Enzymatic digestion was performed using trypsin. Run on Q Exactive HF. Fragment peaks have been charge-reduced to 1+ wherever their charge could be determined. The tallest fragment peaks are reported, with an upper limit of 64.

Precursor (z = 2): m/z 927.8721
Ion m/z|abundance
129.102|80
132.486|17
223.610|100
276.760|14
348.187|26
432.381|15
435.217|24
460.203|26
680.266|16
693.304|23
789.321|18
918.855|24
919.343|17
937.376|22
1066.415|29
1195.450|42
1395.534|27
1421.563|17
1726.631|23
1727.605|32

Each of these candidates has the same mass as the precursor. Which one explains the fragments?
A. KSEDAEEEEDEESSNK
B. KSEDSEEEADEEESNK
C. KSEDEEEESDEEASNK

A, KSEDAEEEEDEESSNK.

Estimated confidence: 0.99
Peak assignments: y1-H2O (129.102), y3 (348.187), y4 (435.217), b4 (460.203), y6 (693.304), b7 (789.321), parent-H2O²⁺ (918.855), parent-NH3²⁺ (919.343), y8 (937.376), y9 (1066.415), y10 (1195.450), y12 (1395.534), y15 (1726.631)